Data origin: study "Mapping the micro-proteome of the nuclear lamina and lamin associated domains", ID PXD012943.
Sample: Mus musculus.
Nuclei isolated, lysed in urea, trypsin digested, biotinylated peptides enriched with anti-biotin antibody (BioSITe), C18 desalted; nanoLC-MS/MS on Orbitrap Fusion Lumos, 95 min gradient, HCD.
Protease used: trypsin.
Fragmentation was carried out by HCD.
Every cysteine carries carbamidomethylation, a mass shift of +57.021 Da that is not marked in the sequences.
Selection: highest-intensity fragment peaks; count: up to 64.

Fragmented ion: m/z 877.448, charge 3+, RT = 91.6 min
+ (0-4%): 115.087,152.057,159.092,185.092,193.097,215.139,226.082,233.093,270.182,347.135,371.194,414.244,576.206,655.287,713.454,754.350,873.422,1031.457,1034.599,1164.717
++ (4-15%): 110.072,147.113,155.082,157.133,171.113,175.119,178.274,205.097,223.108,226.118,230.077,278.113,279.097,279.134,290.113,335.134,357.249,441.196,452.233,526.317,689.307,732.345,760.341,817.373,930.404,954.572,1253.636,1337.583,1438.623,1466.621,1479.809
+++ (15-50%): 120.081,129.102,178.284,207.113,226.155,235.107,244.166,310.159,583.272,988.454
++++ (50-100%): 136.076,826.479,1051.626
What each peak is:
* 175.119 = y(1) +R
* 826.479 = y(7)
* 954.572 = y(8) +K
* 1051.626 = y(9) +P
* 526.317 = y(9) 2+
* 1164.717 = y(10) +L
* 1479.809 = y(13) +ADE
* 235.107 = b(2) +SF
* 689.307 = b(5) +VW(+31.99)H
* 760.341 = b(6) +A
* 873.422 = b(7) +L
* 988.454 = b(8) +D
* 1337.583 = b(11) +YAD
* 1466.621 = b(12) +E
* 1034.599 = y(9)-NH3
* 207.113 = a(2)
* 732.345 = a(6)
* 1438.623 = a(12)
* 226.155 = PK internal
* 279.097 = DY internal
* 371.194 = EQL internal
* 110.072 = imm H
* 120.081 = imm F
* 136.076 = imm Y
* 159.092 = imm W
Top hit: SFVW(+31.99)HALDYADELPKPEQLAIR (fairly confident)
Chemical formula: C121H180N30O36
Matched intensity: 63%
Species: Mus musculus
Precursor neutral mass: 2629.322 Da